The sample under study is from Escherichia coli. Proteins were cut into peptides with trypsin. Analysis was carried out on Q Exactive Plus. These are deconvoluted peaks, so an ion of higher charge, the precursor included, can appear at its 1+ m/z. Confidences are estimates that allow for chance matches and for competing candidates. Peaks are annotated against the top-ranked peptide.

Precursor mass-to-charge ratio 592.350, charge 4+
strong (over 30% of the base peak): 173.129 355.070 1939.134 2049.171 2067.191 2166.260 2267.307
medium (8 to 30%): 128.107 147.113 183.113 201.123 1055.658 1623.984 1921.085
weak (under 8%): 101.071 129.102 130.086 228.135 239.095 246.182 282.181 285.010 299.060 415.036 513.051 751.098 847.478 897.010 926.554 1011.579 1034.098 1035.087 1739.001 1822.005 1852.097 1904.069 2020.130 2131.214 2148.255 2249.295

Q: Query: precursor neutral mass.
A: It comes to 2365.371 Da, via (m/z − 1.00728) × 4.

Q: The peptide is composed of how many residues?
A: 21 residues in total.

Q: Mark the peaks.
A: y1 = 147.113 | y2 = 246.182 | y9 = 1055.658 | y14 = 1623.984 | y16 = 1852.097 | y16^2+ = 926.554 | y17 = 1939.134 | y18 = 2067.191 | y18^2+ = 1034.098 | y19 = 2166.260 | y20 = 2267.307 | b2 = 201.123 | y1-H2O = 129.102 | y1-NH3 = 130.086 | y18-H2O = 2049.171 | y19-H2O = 2148.255 | y20-H2O = 2249.295 | b2-H2O = 183.113 | b3-H2O = 282.181 | a2 = 173.129 | internal-VQ = 228.135 | imm(Q) = 101.071

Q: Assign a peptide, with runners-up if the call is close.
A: VTVQSLDVVRVDAERNLLLVK
Chance of being right: 99%